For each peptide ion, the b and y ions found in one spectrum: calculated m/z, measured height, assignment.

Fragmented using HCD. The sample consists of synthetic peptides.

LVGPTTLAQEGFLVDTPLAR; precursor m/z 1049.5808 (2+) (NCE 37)
175.119 226 y1
213.160 81 b2
246.156 40 y2
270.181 40 b3
359.240 19 y3
367.234 23 b4
456.293 252 y4
557.341 999 y5
672.367 139 y6
673.359 46 y12²⁺
771.436 88 y7
884.520 123 y8
1031.588 65 y9
1088.610 294 y10
1217.652 201 y11
1345.711 186 y12
1416.748 330 y13
1529.832 109 y14
1630.880 52 y15

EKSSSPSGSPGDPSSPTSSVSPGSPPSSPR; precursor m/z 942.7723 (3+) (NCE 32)
175.119 13 y1
258.145 27 b2
272.172 51 y2
320.674 230 y6²⁺
345.177 35 b3
359.204 30 y3
364.190 13 y7²⁺
441.227 170 y9²⁺
446.236 21 y4
484.743 80 y10²⁺
501.230 46 b11²⁺
519.241 44 b5
543.289 109 y5
607.270 9 b13²⁺
616.294 9 b6
640.341 496 y6
650.786 9 b14²⁺
694.302 18 b15²⁺
703.326 25 b7
720.360 66 y15²⁺
727.373 78 y7
742.829 7 b16²⁺
760.347 24 b8
763.876 13 y16²⁺
784.395 154 y8
793.352 40 b17²⁺
836.868 9 b18²⁺
847.379 154 b9
855.918 55 y18²⁺
880.384 19 b19²⁺
881.448 999 y9
929.919 8 b20²⁺
941.943 6 y20²⁺
968.480 883 y10
973.435 19 b21²⁺
990.469 60 y21²⁺
1001.453 14 b11
1067.548 128 y11
1116.480 243 b12
1154.580 101 y12
1213.533 4 b13
1241.612 71 y13
1300.565 34 b14
1342.660 34 y14
1387.597 110 b15
1439.713 77 y15
1526.745 10 y16
1585.698 7 b17
1672.730 5 b18
1710.829 7 y18
1858.830 9 b20
1945.862 5 b21

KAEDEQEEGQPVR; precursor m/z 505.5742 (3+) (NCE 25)
175.119 79 y1
186.124 156 y3²⁺
200.139 24 b2
250.153 11 y4²⁺
274.187 33 y2
278.664 28 y5²⁺
287.129 16 b5²⁺
329.182 101 b3
343.185 18 y6²⁺
351.159 69 b6²⁺
371.240 999 y3
407.706 12 y7²⁺
415.680 104 b7²⁺
444.209 85 b4
480.201 88 b8²⁺
499.299 121 y4
508.712 70 b9²⁺
556.320 704 y5
572.741 34 b10²⁺
573.251 204 b5
685.363 305 y6
701.310 310 b6
814.405 137 y7
830.353 343 b7
959.395 132 b8
1016.417 53 b9
1144.475 41 b10

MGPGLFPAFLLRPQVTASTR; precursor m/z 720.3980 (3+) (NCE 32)
175.119 39 y1
189.069 13 b2
286.122 11 b3
343.143 30 b4
363.199 26 y3
456.228 40 b5
603.296 29 b6
621.370 11 y11²⁺
694.904 47 y12²⁺
730.423 49 y13²⁺
778.949 999 y14²⁺
852.483 512 y15²⁺
859.463 45 y8
909.025 91 y16²⁺
937.536 131 y17²⁺
986.062 55 y18²⁺
1014.573 57 y19²⁺
1015.564 37 y9

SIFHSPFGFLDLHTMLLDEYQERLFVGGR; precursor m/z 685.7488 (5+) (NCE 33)
175.119 181 y1
201.123 627 b2
289.162 154 y3
335.171 58 b6²⁺
348.192 48 b3
388.230 109 y4
402.746 106 y7²⁺
437.216 45 b8²⁺
485.251 180 b4
490.244 41 y12³⁺
531.296 298 y9²⁺
535.299 82 y5
567.293 38 b10²⁺
572.283 465 b5
609.314 37 y15³⁺
612.828 619 y10²⁺
669.336 125 b6
677.349 939 y11²⁺
688.683 311 y17³⁺
691.349 79 b18³⁺
726.377 177 y18³⁺
734.863 999 y12²⁺
749.878 78 b13²⁺
764.720 275 y19³⁺
791.405 581 y13²⁺
800.401 139 b14²⁺
802.414 397 y20³⁺
816.404 116 b7
847.947 308 y14²⁺
851.437 163 y21³⁺
865.922 136 b15²⁺
870.444 438 y22³⁺
873.425 239 b8
913.467 366 y15²⁺
919.467 104 y23³⁺
922.464 159 b16²⁺
951.818 90 y24³⁺
963.991 650 y16²⁺
980.829 133 y25³⁺
1020.494 124 b9
1032.520 253 y17²⁺
1146.576 91 y19²⁺

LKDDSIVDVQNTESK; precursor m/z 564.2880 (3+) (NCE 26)
147.113 44 y1
234.145 172 y2
242.186 31 b2
353.672 54 y6²⁺
363.187 38 y3
386.216 105 b7²⁺
403.206 135 y7²⁺
443.729 395 b8²⁺
464.235 162 y4
472.240 51 b4
510.254 127 y9²⁺
559.272 255 b5
578.278 633 y5
672.356 999 b6
706.337 888 y6
771.425 216 b7
805.405 360 y7
886.452 875 b8
920.432 943 y8
985.520 94 b9
1019.500 166 y9

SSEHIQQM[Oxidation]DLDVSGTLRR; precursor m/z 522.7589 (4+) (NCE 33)
175.071 132 b2
175.119 202 y1
301.690 37 y5²⁺
341.661 58 b6²⁺
345.206 153 y6²⁺
394.741 821 y7²⁺
405.691 101 b7²⁺
441.173 192 b4
452.254 999 y8²⁺
508.796 636 y9²⁺
512.260 27 y13³⁺
536.722 43 b9²⁺
554.257 257 b5
566.309 887 y10²⁺
602.373 28 y5
638.655 31 y16³⁺
639.827 211 y11²⁺
667.665 45 y17³⁺
682.315 260 b6
689.405 43 y6
703.856 83 y12²⁺
767.886 81 y13²⁺
788.474 38 y7
810.374 133 b7
824.428 32 y14²⁺
1072.436 30 b9

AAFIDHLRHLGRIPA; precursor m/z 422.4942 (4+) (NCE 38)
143.081 235 b2
187.108 389 y2
382.232 122 y7²⁺
390.572 208 y10³⁺
460.283 148 y8²⁺
466.609 87 y12³⁺
513.314 232 y5
516.825 374 y9²⁺
585.354 999 y10²⁺
626.398 107 y6
642.868 905 y11²⁺
694.389 203 b12²⁺
699.410 536 y12²⁺
763.457 189 y7

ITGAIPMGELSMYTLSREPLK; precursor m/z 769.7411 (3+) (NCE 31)
147.113 40 y1
215.139 125 b2
260.197 11 y2
272.160 66 b3
343.198 406 b4
357.250 60 y3
456.282 67 b5
486.292 10 y4
642.393 13 y5
684.375 9 b7
719.392 12 y12²⁺
729.425 29 y6
812.424 74 y14²⁺
842.509 19 y7
877.944 55 y15²⁺
926.471 999 y16²⁺
943.557 44 y8
983.013 90 y17²⁺
983.523 79 b10
1047.042 136 y19²⁺
1097.566 65 y20²⁺
1106.620 53 y9
1237.661 31 y10
1324.693 51 y11
1437.777 32 y12
1623.841 17 y14

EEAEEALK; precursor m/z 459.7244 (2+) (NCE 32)
147.113 547 y1
259.092 178 b2
260.197 348 y2
295.163 5 y5²⁺
330.130 305 b3
330.682 66 y6²⁺
331.234 418 y3
460.277 701 y4
589.319 473 y5
660.356 999 y6
789.399 62 y7

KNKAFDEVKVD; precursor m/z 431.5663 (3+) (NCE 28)
134.045 643 y1
221.642 33 b4²⁺
233.113 397 y2
243.145 165 b2
295.176 156 b5²⁺
352.690 370 b6²⁺
361.208 454 y3
371.240 66 b3
417.211 152 b7²⁺
442.277 105 b4
460.277 521 y4
466.745 139 b8²⁺
525.777 188 y9²⁺
530.793 351 b9²⁺
580.327 215 b10²⁺
582.798 999 y10²⁺
589.319 458 y5
704.346 483 y6
833.415 92 b7
851.415 127 y7
922.452 104 y8
932.484 281 b8

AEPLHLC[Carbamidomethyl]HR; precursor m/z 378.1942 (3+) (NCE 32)
156.593 4 y2²⁺
175.119 663 y1
201.087 240 b2
236.608 9 y3²⁺
293.150 26 y4²⁺
312.178 76 y2
331.187 5 b6²⁺
361.679 999 y5²⁺
418.221 197 y6²⁺
466.748 140 y7²⁺
472.209 446 y3
479.732 5 b8²⁺
531.269 9 y8²⁺
585.293 692 y4
722.352 375 y5
835.436 84 y6